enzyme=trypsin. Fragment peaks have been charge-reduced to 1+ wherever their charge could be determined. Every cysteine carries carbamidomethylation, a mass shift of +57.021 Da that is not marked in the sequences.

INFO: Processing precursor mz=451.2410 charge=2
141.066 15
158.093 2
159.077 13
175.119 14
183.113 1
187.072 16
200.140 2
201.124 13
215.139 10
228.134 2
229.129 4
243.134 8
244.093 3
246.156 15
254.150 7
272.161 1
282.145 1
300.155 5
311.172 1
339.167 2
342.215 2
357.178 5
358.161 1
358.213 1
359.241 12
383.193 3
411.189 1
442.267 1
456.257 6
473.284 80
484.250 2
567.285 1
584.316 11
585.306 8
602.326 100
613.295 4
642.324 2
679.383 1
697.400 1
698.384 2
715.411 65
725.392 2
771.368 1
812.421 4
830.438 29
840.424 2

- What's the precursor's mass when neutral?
  It comes to 900.467 Da, via (m/z − 1.00728) × 2.

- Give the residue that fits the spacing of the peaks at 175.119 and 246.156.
  Delta = 71.037; match: alanine (A) (residue mass 71.037).

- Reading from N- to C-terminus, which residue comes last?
  Arginine, written R.

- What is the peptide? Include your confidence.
  1. ADLENIAR, probability 0.99

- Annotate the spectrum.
  158.093: y1-NH3
159.077: a2
175.119: y1
187.072: b2
200.140: int(NI-CO)
215.139: int(LE-CO)
228.134: int(NI)
229.129: y2-NH3
243.134: int(LE)
244.093: int(EN)
246.156: y2
272.161: a3
282.145: b3-H2O
300.155: b3
339.167: int(LEN-H2O)
342.215: y3-NH3
357.178: int(LEN)
358.161: int(DLE)
358.213: y6++
359.241: y3
411.189: b4-H2O
456.257: y4-NH3
473.284: y4
584.316: y5-H2O
585.306: y5-NH3
602.326: y5
697.400: y6-H2O
698.384: y6-NH3
715.411: y6
812.421: y7-H2O
830.438: y7

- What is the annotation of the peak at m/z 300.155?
  The peak at m/z 300.155 is assigned to b3, which represents the first 3 residues (ADL), charge 1+.

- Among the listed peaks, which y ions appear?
  y1, y2, y3, y4, y5, y6 and y7.